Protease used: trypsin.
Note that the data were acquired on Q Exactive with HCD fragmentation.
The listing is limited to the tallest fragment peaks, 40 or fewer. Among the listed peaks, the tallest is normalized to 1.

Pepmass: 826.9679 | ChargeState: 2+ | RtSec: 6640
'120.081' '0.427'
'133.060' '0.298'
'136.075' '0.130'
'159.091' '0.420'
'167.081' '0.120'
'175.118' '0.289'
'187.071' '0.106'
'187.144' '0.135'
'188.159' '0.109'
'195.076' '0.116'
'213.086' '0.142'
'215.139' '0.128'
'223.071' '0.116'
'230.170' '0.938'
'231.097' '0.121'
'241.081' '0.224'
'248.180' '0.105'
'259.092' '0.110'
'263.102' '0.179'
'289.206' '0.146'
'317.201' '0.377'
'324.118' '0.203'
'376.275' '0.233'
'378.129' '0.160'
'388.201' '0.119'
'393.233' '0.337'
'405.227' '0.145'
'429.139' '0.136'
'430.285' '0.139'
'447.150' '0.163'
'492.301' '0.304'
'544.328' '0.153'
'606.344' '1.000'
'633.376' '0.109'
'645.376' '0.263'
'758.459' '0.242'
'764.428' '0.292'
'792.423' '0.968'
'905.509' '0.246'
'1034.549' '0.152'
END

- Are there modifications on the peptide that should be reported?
  Yes, report a TMT 6/10/11-plex tag on the N-terminus.

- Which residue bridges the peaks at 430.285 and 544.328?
  The interval measures 114.043 and matches asparagine (N), residue mass 114.043.

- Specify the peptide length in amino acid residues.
  12 residues long.

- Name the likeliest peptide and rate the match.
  {"(tmt)-SINTLFLTEMVR": 0.99}

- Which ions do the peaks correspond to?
  - 175.118: y1
- 405.227: y3
- 317.201: b1
- 430.285: b2
- 544.328: b3
- 645.376: b4
- 758.459: b5
- 388.201: y3-NH3
- 289.206: a1
- 120.081: immonium F
- 230.170: cleaved tag

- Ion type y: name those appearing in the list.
  y1 and y3.

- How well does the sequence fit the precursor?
  The calculated value is m/z 826.9658, and the resulting error is +2.6 ppm.